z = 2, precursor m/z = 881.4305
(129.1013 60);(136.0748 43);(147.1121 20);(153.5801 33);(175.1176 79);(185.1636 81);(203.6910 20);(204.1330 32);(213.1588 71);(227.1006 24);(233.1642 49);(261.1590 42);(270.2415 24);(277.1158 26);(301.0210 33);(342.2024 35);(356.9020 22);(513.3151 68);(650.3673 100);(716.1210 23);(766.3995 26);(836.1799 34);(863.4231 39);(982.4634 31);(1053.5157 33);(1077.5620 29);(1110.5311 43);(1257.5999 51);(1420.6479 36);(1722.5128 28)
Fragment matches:
* 129.1013 = y1-H2O
* 136.0748 = immonium Y
* 147.1121 = y1
* 185.1636 = a2
* 204.1330 = y2
* 213.1588 = b2
* 342.2024 = b3
* 863.4231 = b8
* 1053.5157 = y11
* 1110.5311 = y12
* 1257.5999 = y13
* 1420.6479 = y14
Candidates:
1) IVEYFGPGAETISATGK + a sodium ion in place of a proton (+21.982 Da) (site open) (90%)
Organism: Nitrospira moscoviensis; Neutral mass: 1760.846 Da

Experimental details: Sample organism: Nitrospira moscoviensis. Protease used: trypsin. The mass spectrometer was Q Exactive.